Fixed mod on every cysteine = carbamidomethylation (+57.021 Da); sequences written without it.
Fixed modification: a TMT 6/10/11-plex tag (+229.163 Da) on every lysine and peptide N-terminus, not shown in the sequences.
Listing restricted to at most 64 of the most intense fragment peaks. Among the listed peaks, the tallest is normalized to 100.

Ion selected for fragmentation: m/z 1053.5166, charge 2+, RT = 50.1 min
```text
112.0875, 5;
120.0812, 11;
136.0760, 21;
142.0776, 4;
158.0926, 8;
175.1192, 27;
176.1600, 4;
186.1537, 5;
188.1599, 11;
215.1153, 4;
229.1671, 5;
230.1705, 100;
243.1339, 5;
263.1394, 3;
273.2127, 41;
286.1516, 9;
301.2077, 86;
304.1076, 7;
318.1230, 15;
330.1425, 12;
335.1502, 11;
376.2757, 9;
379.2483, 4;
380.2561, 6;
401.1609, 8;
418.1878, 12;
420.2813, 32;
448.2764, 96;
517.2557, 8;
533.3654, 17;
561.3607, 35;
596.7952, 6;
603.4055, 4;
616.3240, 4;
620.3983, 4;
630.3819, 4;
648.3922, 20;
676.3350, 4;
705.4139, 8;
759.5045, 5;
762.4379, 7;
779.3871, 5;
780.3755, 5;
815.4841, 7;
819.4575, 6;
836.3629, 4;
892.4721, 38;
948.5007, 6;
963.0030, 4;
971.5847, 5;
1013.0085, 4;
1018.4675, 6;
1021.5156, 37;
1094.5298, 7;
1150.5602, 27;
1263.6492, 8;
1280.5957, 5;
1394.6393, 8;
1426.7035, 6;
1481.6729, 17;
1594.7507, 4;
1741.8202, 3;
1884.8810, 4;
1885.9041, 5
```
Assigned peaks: 175.1192 = y1, 335.1502 = y2, 301.2077 = b1, 448.2764 = b2, 561.3607 = b3, 648.3922 = b4, 705.4139 = b5, 762.4379 = b6, 819.4575 = b7, 948.5007 = b8, 1150.5602 = b10, 1263.6492 = b11, 1426.7035 = b12, 158.0926 = y1-NH3, 318.1230 = y2-NH3, 418.1878 = y3-CH4SO, 517.2557 = y4-CH4SO, 616.3240 = y5-CH4SO, 779.3871 = y6-CH4SO, 892.4721 = y7-CH4SO, 1094.5298 = y9-CH4SO, 1280.5957 = y11-CH4SO, 1394.6393 = y13-CH4SO, 1481.6729 = y14-CH4SO, 1594.7507 = y15-CH4SO, 1741.8202 = y16-CH4SO, 630.3819 = b4-H2O, 273.2127 = a1, 420.2813 = a2, 533.3654 = a3, 620.3983 = a4, 1021.5156 = precursor-CH4SO++, 263.1394 = int. YV, 112.0875 = imm(R-NH3), 120.0812 = imm(F), 136.0760 = imm(Y), 230.1705 = whole tag
Putative peptide: AFISGGGESDIYVVM[Oxidation]CR
Assignment confidence: 99%
Other contenders: none close
PTMs: oxidation on M15
Elemental formula: C88[13C]4H145N22[15N]O29S2
Monoisotopic mass: 2105.0125 Da
Precursor error: +2.9 ppm
Intensity explained: 83%
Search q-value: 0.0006
From protein: Isobutyryl-CoA dehydrogenase, mitochondrial (Acad8, Q9D7B6)
Location: 188-204
Neutral mass: 2105.019 Da
Residues the ladder does not order: S9-D10, V13-M15

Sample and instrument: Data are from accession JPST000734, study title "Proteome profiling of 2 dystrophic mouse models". The sample analysed here came from Mus musculus. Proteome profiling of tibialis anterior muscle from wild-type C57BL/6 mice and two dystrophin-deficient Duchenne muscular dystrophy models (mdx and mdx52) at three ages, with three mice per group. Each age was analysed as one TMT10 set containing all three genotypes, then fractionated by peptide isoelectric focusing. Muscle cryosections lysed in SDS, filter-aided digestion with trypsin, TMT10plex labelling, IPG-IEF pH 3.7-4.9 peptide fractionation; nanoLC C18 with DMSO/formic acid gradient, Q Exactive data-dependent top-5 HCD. Recorded for this sample: strain: C57BL/6 background; material: tibialis anterior muscle; health: mixed: healthy and Duchenne muscular dystrophy models; time: 16 weeks of age; multiplexed genotypes: wild type, mdx, mdx52 (3 mice each); fraction: IEF fraction 39. Peptides were produced with trypsin as the protease. Recorded with HCD fragmentation (instrument: Q Exactive).